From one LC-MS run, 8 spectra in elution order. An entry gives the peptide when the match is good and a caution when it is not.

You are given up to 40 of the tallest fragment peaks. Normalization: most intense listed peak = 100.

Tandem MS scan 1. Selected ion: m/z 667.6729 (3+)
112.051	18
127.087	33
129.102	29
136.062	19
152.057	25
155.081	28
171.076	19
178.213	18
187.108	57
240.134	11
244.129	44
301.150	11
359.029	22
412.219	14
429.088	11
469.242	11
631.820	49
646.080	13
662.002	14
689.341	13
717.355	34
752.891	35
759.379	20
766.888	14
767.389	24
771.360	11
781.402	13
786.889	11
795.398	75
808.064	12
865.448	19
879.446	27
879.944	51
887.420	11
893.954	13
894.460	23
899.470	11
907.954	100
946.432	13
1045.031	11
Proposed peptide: unknown
Measured neutral mass: 1999.997 Da

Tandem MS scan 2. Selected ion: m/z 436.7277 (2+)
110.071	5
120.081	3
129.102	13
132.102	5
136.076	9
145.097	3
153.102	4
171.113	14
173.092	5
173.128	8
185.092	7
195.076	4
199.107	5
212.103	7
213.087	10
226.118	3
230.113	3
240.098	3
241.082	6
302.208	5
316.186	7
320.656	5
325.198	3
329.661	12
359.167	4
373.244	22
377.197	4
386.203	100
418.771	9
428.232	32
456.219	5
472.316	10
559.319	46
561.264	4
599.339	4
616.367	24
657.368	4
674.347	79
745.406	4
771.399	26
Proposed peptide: TPDSRPSL
Estimated confidence: fairly high, 90%
Lower-ranked matches: nothing close
Mods: none | Protein match: Cell division cycle protein 16 homolog (CDC16, Q13042) | Measured neutral mass: 871.441 Da
Peak annotations: y7++ 386.203; y6 674.347; y5 559.319; y7 771.399; a2 171.113; internal PD 213.087; internal PS 185.092; y3 316.186; y1 132.102; b2 199.107; internal PDSR 456.219; y7-H2O++ 377.197; internal DSR 359.167

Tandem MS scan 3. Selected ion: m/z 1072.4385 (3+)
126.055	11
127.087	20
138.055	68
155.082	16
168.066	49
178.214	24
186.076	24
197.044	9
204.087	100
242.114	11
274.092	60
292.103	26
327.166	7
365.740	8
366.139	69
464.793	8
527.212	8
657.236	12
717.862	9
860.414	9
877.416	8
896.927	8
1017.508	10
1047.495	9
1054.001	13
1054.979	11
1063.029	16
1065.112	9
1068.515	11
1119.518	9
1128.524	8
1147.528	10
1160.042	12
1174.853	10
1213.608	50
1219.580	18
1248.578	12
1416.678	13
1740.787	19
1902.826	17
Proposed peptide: unassigned
Measured neutral mass: 3214.294 Da

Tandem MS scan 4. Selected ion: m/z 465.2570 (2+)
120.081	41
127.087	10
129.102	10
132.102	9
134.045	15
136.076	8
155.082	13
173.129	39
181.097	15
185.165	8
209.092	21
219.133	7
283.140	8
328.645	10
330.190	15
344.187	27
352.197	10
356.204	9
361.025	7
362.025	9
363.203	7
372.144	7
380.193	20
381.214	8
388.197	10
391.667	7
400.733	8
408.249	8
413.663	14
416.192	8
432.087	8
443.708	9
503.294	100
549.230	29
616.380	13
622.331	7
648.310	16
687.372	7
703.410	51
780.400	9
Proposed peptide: EPSIGRASL
Estimated confidence: high, 99%
Lower-ranked matches: nothing close
Mods: none | Protein match: Nidogen-1 (NID1, P14543) | Measured neutral mass: 928.499 Da
Peak annotations: y5 503.294; y7 703.410; b2-H2O 209.092; y6 616.380; y1 132.102; b8-H2O 780.400; y8++ 400.733; y2 219.133; b6-H2O 622.331

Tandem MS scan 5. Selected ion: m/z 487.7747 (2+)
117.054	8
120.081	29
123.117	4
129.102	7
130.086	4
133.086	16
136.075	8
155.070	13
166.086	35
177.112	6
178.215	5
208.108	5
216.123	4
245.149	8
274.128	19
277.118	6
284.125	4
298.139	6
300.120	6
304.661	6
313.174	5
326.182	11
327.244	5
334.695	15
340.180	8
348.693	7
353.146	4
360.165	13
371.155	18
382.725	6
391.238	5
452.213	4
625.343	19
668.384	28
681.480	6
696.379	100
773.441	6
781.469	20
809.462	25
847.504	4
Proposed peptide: SLGRNPALF
Estimated confidence: medium, 65%
Lower-ranked matches: none of these [very low, 35%]
Measured neutral mass: 973.535 Da
Peak annotations: b7 696.379; y1 166.086; Imm-F 120.081; a7 668.384; b8 809.462; a8 781.469; b6 625.343; b7-NH3++ 340.180; b7++ 348.693; b6-NH3++ 304.661; b6++ 313.174

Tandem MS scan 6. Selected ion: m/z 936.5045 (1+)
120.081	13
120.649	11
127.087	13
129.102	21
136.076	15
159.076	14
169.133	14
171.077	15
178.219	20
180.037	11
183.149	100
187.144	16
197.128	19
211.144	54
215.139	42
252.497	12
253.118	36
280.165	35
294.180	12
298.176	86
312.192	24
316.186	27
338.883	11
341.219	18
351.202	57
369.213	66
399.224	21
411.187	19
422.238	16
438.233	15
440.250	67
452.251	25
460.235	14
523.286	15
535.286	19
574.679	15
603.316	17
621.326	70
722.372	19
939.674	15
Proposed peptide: TLTPISAAY
Estimated confidence: fairly high, 90%
Lower-ranked matches: nothing close
Mods: none | Protein match: Bifunctional purine biosynthesis protein ATIC (ATIC, P31939) | Measured neutral mass: 935.497 Da
Peak annotations: internal PIS 298.176; y6 621.326; internal PISAA 440.250; internal PISA 369.213; b2 215.139; y2 253.118; internal PIS-H2O 280.165; b3 316.186; internal LTP 312.192; internal TPIS 399.224; y7 722.372; y4 411.187; y6-H2O 603.316; a2 187.144; Imm-Y 136.076; internal LTP-H2O 294.180

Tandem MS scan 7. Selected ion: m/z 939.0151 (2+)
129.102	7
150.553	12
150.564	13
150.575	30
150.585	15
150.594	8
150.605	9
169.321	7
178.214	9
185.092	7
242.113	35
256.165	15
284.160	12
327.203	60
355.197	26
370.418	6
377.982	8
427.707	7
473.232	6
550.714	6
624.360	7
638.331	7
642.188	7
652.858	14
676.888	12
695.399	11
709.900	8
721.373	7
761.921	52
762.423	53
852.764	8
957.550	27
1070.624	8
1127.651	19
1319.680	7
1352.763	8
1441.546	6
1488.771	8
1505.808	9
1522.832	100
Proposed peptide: not identified
Measured neutral mass: 1876.016 Da

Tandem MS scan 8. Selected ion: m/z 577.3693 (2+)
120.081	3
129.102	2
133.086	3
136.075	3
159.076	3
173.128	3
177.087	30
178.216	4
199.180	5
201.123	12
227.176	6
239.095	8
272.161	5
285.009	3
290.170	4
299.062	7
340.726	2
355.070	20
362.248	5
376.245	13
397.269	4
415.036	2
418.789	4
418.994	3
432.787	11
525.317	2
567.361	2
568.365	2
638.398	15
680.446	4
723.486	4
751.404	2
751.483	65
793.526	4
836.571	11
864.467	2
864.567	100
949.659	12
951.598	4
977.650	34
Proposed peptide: APRTVLLLLSA
Estimated confidence: fairly high, 95%
Lower-ranked matches: nothing close
Mods: none | Protein match: HLA class I histocompatibility antigen, B alpha chain (HLA-B, P01889) | Measured neutral mass: 1152.724 Da
Peak annotations: b8 864.567; b7 751.483; b9 977.650; y2 177.087; b6 638.398; b7++ 376.245; a9 949.659; internal TV 201.123; b8++ 432.787; a8 836.571; internal LL 227.176; internal LL-CO 199.180; y3-H2O 272.161; y3 290.170; internal PRTVLL 680.446; a7 723.486; internal TV-CO 173.128; y2-H2O 159.076; precursor-H2O++ 568.365; internal PRTVL 567.361; b5 525.317

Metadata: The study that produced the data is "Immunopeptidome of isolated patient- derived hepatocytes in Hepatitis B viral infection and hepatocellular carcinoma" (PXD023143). Origin (species): Homo sapiens. Sample conditions: extract: HLA-I bound peptides (immunoprecipitation). Undigested sample; no protease applied. MS/MS on Orbitrap Fusion Lumos, fragmentation by HCD.